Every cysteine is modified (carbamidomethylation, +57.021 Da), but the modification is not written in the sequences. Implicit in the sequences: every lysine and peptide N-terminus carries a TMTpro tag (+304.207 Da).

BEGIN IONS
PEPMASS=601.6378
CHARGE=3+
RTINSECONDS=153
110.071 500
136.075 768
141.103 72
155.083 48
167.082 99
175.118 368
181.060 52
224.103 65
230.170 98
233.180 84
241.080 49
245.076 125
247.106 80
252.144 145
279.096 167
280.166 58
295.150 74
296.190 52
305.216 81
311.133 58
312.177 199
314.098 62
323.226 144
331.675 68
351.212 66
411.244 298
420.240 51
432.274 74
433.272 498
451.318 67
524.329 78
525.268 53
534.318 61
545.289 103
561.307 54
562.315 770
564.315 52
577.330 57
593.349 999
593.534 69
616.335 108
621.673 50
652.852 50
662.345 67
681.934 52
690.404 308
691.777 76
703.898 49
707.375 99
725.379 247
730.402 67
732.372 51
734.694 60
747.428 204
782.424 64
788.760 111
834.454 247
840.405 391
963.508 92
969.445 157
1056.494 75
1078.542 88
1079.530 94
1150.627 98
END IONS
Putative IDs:
1. QEYDESGPS[Dehydrated]IVHR (confidence 90%)
PTMs: dehydration on S9
Calculated monoisotopic mass: 1801.8920 Da
Precursor mass error: -0.2 ppm
Explained intensity: 74%
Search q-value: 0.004
Observed mass: 1801.892 Da
Annotated peaks:
| m/z | ion |
|---|---|
| 110.07 | immonium H |
| 136.08 | immonium Y |
| 155.08 | internal-GP |
| 167.08 | internal-PS[Dehydrated] |
| 175.12 | y_1 |
| 224.10 | internal-GPS[Dehydrated] |
| 245.08 | internal-DE |
| 279.10 | internal-YD |
| 280.17 | internal-PS[Dehydrated]I |
| 295.15 | y_2-17 |
| 305.22 | intact tag |
| 311.13 | internal-SGPS[Dehydrated] |
| 312.18 | y_2 |
| 411.24 | y_3 |
| 433.27 | b_1 |
| 524.33 | y_4 |
| 534.32 | a_2 |
| 545.29 | b_2-17 |
| 562.32 | b_2 |
| 593.35 | y_5 |
| 690.40 | y_6 |
| 707.38 | b_3-18 |
| 725.38 | b_3 |
| 730.40 | y_7-17 |
| 747.43 | y_7 |
| 834.45 | y_8 |
| 840.41 | b_4 |
| 963.51 | y_9 |
| 969.45 | b_5 |

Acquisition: Species: Homo sapiens. Recorded for this sample: run type: fraction series; material: spinal cord tissue; extract: high-pH reversed-phase peptide fraction; fraction: 57. Protease: trypsin. Instrument: Orbitrap Astral, HCD.